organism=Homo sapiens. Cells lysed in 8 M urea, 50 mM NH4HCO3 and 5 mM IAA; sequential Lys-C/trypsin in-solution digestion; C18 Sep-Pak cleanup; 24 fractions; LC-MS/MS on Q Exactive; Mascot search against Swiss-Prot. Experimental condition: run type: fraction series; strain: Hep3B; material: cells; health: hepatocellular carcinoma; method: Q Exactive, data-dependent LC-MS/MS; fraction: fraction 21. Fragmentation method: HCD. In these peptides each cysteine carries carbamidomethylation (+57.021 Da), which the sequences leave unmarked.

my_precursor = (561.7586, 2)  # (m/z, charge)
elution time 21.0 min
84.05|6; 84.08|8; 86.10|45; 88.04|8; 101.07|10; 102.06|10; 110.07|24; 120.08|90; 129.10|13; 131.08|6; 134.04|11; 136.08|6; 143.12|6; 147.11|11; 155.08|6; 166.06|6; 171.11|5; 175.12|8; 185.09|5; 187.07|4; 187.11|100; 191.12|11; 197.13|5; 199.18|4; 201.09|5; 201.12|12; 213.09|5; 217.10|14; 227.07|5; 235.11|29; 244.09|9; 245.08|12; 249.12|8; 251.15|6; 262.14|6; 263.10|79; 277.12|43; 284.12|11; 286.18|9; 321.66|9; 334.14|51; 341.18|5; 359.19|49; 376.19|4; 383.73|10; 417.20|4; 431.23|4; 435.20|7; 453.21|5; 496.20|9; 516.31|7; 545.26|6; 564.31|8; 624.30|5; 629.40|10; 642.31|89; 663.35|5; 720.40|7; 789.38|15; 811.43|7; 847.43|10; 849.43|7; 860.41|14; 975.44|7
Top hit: FDAFPGEPDK
Reliability: 99%
Calculated monoisotopic mass: 1121.5029 Da; Cleavages seen: 8 of 9; Protein: Aminoacyl tRNA synthase complex-interacting multifunctional protein 1 (AIMP1, Q12904); Location: 253-262; Order taken from the database: G6-E7
Ions assigned:
y(1)	147.11
y(2)	262.14
y(3)	359.19
y(5)	545.26
y(6)	642.31
y(6)^2	321.66
y(7)	789.38
y(8)	860.41
y(9)	975.44
b(2)	263.10
b(3)	334.14
y(1)-H2O	129.10
y(3)-H2O	341.18
y(6)-H2O	624.30
a(2)	235.11
internal PG	155.08
internal PD-CO	185.09
internal DA	187.07
internal PD	213.09
internal PGE	284.12
internal PGEPD	496.20
Imm-E-H2O	84.05
Imm-K-NH3	84.08
Imm-D	88.04
Imm-E	102.06
Imm-F	120.08